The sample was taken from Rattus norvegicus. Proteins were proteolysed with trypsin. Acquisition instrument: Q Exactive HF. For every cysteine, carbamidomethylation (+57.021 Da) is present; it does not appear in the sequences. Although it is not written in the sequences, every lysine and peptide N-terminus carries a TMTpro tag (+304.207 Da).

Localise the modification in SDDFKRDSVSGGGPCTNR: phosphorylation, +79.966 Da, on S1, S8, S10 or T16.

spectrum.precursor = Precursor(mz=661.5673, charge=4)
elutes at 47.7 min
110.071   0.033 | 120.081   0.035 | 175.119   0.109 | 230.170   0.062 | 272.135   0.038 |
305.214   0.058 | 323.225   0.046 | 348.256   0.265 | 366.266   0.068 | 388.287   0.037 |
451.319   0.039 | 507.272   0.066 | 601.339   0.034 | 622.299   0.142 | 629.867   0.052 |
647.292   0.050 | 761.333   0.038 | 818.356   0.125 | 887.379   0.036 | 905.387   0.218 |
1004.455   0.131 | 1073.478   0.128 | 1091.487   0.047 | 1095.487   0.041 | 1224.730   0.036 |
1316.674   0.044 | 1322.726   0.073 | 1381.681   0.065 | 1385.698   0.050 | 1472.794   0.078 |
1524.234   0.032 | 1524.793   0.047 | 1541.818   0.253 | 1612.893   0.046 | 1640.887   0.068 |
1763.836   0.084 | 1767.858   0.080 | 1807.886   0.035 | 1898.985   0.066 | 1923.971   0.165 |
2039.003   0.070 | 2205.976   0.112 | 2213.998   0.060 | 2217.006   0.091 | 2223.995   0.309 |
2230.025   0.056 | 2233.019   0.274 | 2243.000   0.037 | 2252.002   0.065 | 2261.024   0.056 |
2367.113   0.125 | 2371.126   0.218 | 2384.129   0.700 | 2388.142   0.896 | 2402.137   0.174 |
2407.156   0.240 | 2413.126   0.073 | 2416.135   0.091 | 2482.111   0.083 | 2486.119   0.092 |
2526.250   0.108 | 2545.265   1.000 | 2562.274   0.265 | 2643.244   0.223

Localization to S8 is in line with y9 at 905.387 and y10 at 1004.455; localization to S10 is not. The observation of b2 at 507.272, b3 at 622.299 and b7 at 1472.794 is consistent with S8 and inconsistent with S1. Placement on S8 fits y8 at 818.356, y9 at 905.387 and y10 at 1004.455; placement on T16 does not. Site assignment: S8 (SDDFKRDS[Phospho]VSGGGPCTNR).

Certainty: firm, 99%
Peak identities: 120.081 (immonium F); 175.119 (y1); 272.135 (y2-17); 305.214 (tag ion); 507.272 (b2); 601.339 (b5^2); 622.299 (b3); 647.292 (y5); 761.333 (y7); 818.356 (y8); 887.379 (y9-18); 905.387 (y9); 1004.455 (y10); 1073.478 (y11-98); 1472.794 (b7); 1541.818 (b8-98); 1640.887 (b9-98); 1807.886 (b10-18); 1898.985 (b13-98); 1923.971 (y15-98); 2039.003 (y16-98); 2252.002 (y17); 2643.244 (prec)